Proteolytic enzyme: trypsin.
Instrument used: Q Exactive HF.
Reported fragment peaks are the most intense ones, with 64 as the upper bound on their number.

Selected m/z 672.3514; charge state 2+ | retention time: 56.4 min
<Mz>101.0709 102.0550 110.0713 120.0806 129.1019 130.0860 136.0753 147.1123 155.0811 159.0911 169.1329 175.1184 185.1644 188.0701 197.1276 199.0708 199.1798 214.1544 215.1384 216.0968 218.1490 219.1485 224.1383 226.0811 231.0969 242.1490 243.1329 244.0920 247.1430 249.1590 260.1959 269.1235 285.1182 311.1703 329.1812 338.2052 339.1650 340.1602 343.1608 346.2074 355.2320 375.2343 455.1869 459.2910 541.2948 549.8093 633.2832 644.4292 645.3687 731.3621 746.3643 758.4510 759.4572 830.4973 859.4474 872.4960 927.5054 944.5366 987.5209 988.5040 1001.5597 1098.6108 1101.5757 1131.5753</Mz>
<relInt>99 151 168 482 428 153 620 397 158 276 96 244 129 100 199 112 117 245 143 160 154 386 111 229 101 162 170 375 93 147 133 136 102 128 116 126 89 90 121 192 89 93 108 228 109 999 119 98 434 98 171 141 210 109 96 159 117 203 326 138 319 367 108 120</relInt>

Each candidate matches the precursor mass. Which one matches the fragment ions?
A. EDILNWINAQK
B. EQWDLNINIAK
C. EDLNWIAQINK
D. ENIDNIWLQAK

It is D, ENIDNIWLQAK.

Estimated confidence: almost certain
Assigned peaks:
* 645.3687 = y5
* 129.1019 = y1-H2O
* 147.1123 = y1
* 244.0920 = b2
* 987.5209 = y8
* 159.0911 = imm. W
* 226.0811 = b2-H2O
* 459.2910 = y4
* 346.2074 = y3
* 216.0968 = a2
* 872.4960 = y7
* 218.1490 = y2
* 130.0860 = y1-NH3
* 102.0550 = a1
* 758.4510 = y6
* 343.1608 = NID internal
* 329.1812 = a3
* 101.0709 = imm. Q
* 339.1650 = b3-H2O